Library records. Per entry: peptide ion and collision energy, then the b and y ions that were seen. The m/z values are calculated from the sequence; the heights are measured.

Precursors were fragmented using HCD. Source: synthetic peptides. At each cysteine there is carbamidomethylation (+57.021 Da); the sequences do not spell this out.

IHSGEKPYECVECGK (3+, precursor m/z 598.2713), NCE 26
peak(251.150, 44) [b2] peak(338.182, 4) [b3] peak(364.165, 4) [y3] peak(456.732, 4) [b8++] peak(571.236, 7) [y9++]
peak(592.276, 60) [y5] peak(601.269, 5) [b10++] peak(728.316, 16) [y12++] peak(752.307, 7) [y6] peak(771.832, 100) [y13++]
peak(840.361, 5) [y14++] peak(881.349, 5) [y7] peak(1044.412, 4) [y8] peak(1141.465, 11) [y9]

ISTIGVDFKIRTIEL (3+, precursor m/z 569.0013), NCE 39
peak(132.102, 22) [y1] peak(201.123, 28) [b2] peak(261.145, 5) [y2] peak(302.171, 6) [b3] peak(436.782, 6) [y7++]
peak(510.316, 16) [y8++] peak(567.830, 11) [y9++] peak(617.364, 5) [y10++] peak(631.377, 50) [y5] peak(645.874, 36) [y11++]
peak(702.417, 11) [y12++] peak(744.461, 76) [y6] peak(752.940, 4) [y13++] peak(872.556, 48) [y7] peak(1019.625, 81) [y8]
peak(1134.652, 96) [y9] peak(1233.720, 17) [y10] peak(1290.742, 100) [y11] peak(1403.826, 9) [y12]

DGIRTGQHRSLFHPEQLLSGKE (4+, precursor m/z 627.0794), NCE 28
peak(148.060, 46) [y1] peak(276.155, 10) [y2] peak(333.177, 5) [y3] peak(420.209, 6) [y4] peak(500.769, 48) [y9++]
peak(502.596, 6) [b13+++] peak(533.293, 6) [y5] peak(577.961, 23) [b15+++] peak(611.326, 10) [b11++] peak(620.647, 54) [b16+++]
peak(646.377, 6) [y6] peak(658.342, 41) [b17+++] peak(684.860, 15) [b12++] peak(696.036, 20) [b18+++] peak(725.047, 6) [b19+++]
peak(744.054, 19) [b20+++] peak(753.390, 100) [b13++] peak(774.436, 7) [y7] peak(786.752, 9) [b21+++] peak(866.437, 10) [b15++]
peak(1043.551, 7) [b18++]

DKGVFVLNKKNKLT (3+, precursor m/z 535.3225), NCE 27
peak(120.066, 15) [y1] peak(233.150, 10) [y2] peak(244.129, 33) [b2] peak(274.147, 1) [b5++] peak(301.151, 7) [b3]
peak(302.195, 3) [y5++] peak(323.682, 1) [b6++] peak(361.245, 3) [y3] peak(366.242, 5) [y6++] peak(380.224, 1) [b7++]
peak(400.219, 10) [b4] peak(423.264, 6) [y7++] peak(475.287, 5) [y4] peak(479.806, 9) [y8++] peak(501.293, 1) [b9++]
peak(547.287, 7) [b5] peak(565.340, 7) [b10++] peak(602.874, 28) [y10++] peak(603.382, 24) [y5] peak(646.356, 8) [b6]
peak(652.408, 9) [y11++] peak(680.919, 100) [y12++] peak(686.409, 7) [b12++] peak(731.477, 3) [y6] peak(742.951, 7) [b13++]
peak(759.440, 2) [b7] peak(845.520, 6) [y7] peak(873.483, 1) [b8] peak(958.604, 3) [y8] peak(1001.578, 1) [b9]
peak(1057.673, 1) [y9] peak(1129.673, 1) [b10] peak(1204.741, 1) [y10]

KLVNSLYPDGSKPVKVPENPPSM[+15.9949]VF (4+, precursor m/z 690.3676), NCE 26
peak(166.086, 100) [y1] peak(242.186, 3) [b2] peak(265.155, 32) [y2] peak(328.211, 3) [b6++] peak(341.255, 4) [b3]
peak(409.742, 6) [b7++] peak(412.190, 2) [y3] peak(528.953, 2) [y14+++] peak(542.330, 5) [b5] peak(651.856, 7) [b12++]
peak(655.414, 20) [b6] peak(689.381, 15) [b19+++] peak(693.328, 4) [y6] peak(721.732, 7) [b20+++] peak(749.917, 3) [b14++]
peak(783.093, 20) [b22+++] peak(818.477, 27) [b7] peak(832.105, 44) [b23+++] peak(863.499, 5) [b16++] peak(865.128, 7) [b24+++]
peak(970.993, 4) [y18++] peak(1030.557, 7) [b9] peak(1033.568, 15) [b19++] peak(1174.610, 6) [b11]

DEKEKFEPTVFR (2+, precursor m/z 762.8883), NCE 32
peak(175.119, 18) [y1] peak(245.077, 7) [b2] peak(322.187, 8) [y2] peak(373.172, 12) [b3] peak(421.256, 3) [y3]
peak(502.214, 44) [b4] peak(512.285, 8) [y8++] peak(522.303, 2) [y4] peak(576.806, 5) [y9++] peak(619.356, 86) [y5]
peak(630.309, 10) [b5] peak(640.854, 45) [y10++] peak(705.375, 28) [y11++] peak(748.399, 47) [y6] peak(777.378, 7) [b6]
peak(895.467, 100) [y7] peak(906.420, 11) [b7] peak(1023.562, 64) [y8] peak(1104.521, 1) [b9] peak(1152.605, 43) [y9]
peak(1203.589, 1) [b10] peak(1280.700, 2) [y10] peak(1350.658, 1) [b11]

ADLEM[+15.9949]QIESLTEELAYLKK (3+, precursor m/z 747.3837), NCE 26
peak(147.113, 10) [y1] peak(187.071, 25) [b2] peak(275.208, 11) [y2] peak(300.155, 37) [b3] peak(368.242, 2) [y6++]
peak(388.292, 9) [y3] peak(429.198, 22) [b4] peak(432.763, 3) [y7++] peak(497.284, 5) [y8++] peak(547.808, 16) [y9++]
peak(551.355, 15) [y4] peak(576.233, 13) [b5] peak(604.350, 6) [y10++] peak(622.392, 19) [y5] peak(647.866, 18) [y11++]
peak(704.292, 8) [b6] peak(712.388, 42) [y12++] peak(768.930, 37) [y13++] peak(817.376, 7) [b7] peak(832.959, 42) [y14++]
peak(864.519, 13) [y7] peak(906.477, 100) [y15++] peak(946.419, 4) [b8] peak(970.998, 74) [y16++] peak(993.562, 14) [y8]
peak(1027.540, 23) [y17++] peak(1033.451, 3) [b9] peak(1085.053, 6) [y18++] peak(1094.609, 20) [y9] peak(1146.535, 2) [b10]
peak(1207.693, 3) [y10] peak(1294.725, 8) [y11] peak(1423.768, 9) [y12] peak(1505.668, 1) [b13] peak(1536.852, 2) [y13]
peak(1664.911, 1) [y14]

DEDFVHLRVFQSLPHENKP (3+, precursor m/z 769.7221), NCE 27
peak(116.071, 59) [y1] peak(244.166, 22) [y2] peak(245.077, 37) [b2] peak(358.208, 19) [y3] peak(360.104, 76) [b3]
peak(361.185, 29) [y6++] peak(487.251, 8) [y4] peak(506.746, 22) [b8++] peak(507.172, 46) [b4] peak(556.280, 21) [b9++]
peak(624.310, 9) [y5] peak(629.814, 25) [b10++] peak(693.844, 53) [b11++] peak(721.363, 78) [y6] peak(737.360, 84) [b12++]
peak(743.299, 24) [b6] peak(782.933, 50) [y13++] peak(834.447, 8) [y7] peak(851.463, 100) [y14++] peak(856.384, 15) [b7]
peak(900.997, 56) [y15++] peak(910.958, 28) [b15++] peak(921.479, 12) [y8] peak(974.531, 49) [y16++] peak(975.479, 54) [b16++]
peak(1032.045, 30) [y17++] peak(1096.548, 70) [b18++] peak(1096.566, 70) [y18++] peak(1196.606, 6) [y10] peak(1586.796, 14) [b13]

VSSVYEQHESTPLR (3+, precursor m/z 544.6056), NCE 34
peak(175.119, 21) [y1] peak(187.108, 46) [b2] peak(193.132, 1) [y3++] peak(274.140, 14) [b3] peak(288.203, 2) [y2]
peak(385.256, 33) [y3] peak(420.222, 29) [y7++] peak(484.251, 9) [y8++] peak(486.303, 12) [y4] peak(530.241, 5) [b9++]
peak(548.773, 19) [y9++] peak(573.336, 46) [y5] peak(630.304, 100) [y10++] peak(679.839, 22) [y11++] peak(702.378, 50) [y6]
peak(723.355, 38) [y12++] peak(766.871, 48) [y13++] peak(839.437, 55) [y7] peak(967.496, 25) [y8] peak(1096.538, 22) [y9]
peak(1259.601, 16) [y10]

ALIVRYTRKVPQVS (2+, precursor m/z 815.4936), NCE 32
peak(185.128, 26) [b2] peak(298.213, 30) [b3] peak(430.230, 100) [y4] peak(551.348, 44) [b9++] peak(553.382, 21) [b5]
peak(600.882, 59) [b10++] peak(649.409, 15) [b11++] peak(666.891, 13) [y11++] peak(713.438, 66) [b12++] peak(762.972, 87) [b13++]
peak(973.594, 15) [b8] peak(1077.605, 32) [y9]

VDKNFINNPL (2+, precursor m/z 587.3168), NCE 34
peak(132.102, 2) [y1] peak(215.103, 4) [b2] peak(229.155, 100) [y2] peak(343.198, 7) [y3] peak(416.222, 1) [b7++]
peak(457.241, 8) [y4] peak(473.243, 1) [b8++] peak(570.325, 1) [y5] peak(604.309, 9) [b5] peak(717.393, 5) [y6]
peak(831.436, 5) [y7] peak(945.479, 5) [b8] peak(959.531, 1) [y8] peak(1074.558, 1) [y9]

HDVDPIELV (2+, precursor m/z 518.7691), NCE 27
peak(118.086, 9) [y1] peak(231.170, 25) [y2] peak(253.093, 2) [b2] peak(282.624, 3) [b5++] peak(339.166, 9) [b6++]
peak(352.162, 2) [b3] peak(360.213, 2) [y3] peak(403.688, 12) [b7++] peak(460.230, 1) [b8++] peak(467.188, 18) [b4]
peak(564.241, 18) [b5] peak(570.350, 1) [y5] peak(677.325, 29) [b6] peak(806.368, 100) [b7] peak(919.452, 15) [b8]

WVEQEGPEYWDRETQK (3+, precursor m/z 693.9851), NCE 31
peak(147.113, 9) [y1] peak(275.171, 5) [y2] peak(286.155, 23) [b2] peak(331.185, 1) [y5++] peak(376.219, 8) [y3]
peak(415.198, 6) [b3] peak(481.738, 3) [y7++] peak(505.262, 1) [y4] peak(563.270, 8) [y8++] peak(661.363, 14) [y5]
peak(676.318, 17) [y10++] peak(704.828, 60) [y11++] peak(769.350, 30) [y12++] peak(776.390, 10) [y6] peak(833.379, 23) [y13++]
peak(897.900, 100) [y14++] peak(903.392, 1) [b14++] peak(947.434, 38) [y15++] peak(962.469, 15) [y7] peak(1125.532, 10) [y8]
peak(1254.575, 1) [y9] peak(1351.628, 8) [y10] peak(1408.649, 8) [y11] peak(1537.692, 2) [y12]

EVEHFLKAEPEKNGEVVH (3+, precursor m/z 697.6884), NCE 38
peak(156.077, 100) [y1] peak(229.118, 6) [b2] peak(255.145, 16) [y2] peak(354.214, 3) [y3] peak(358.161, 1) [b3]
peak(391.711, 2) [y7++] peak(456.233, 1) [y8++] peak(483.256, 2) [y4] peak(495.220, 10) [b4] peak(504.759, 4) [y9++]
peak(540.278, 4) [y5] peak(590.803, 1) [b10++] peak(642.288, 11) [b5] peak(654.321, 6) [y6] peak(668.846, 1) [y12++]
peak(725.388, 1) [y13++] peak(755.372, 8) [b6] peak(782.416, 5) [y7] peak(883.467, 2) [b7] peak(911.458, 2) [y8]
peak(918.960, 1) [b16++] peak(954.504, 3) [b8] peak(1008.511, 5) [y9] peak(1083.547, 4) [b9] peak(1137.553, 1) [y10]
peak(1208.591, 1) [y11] peak(1336.686, 1) [y12]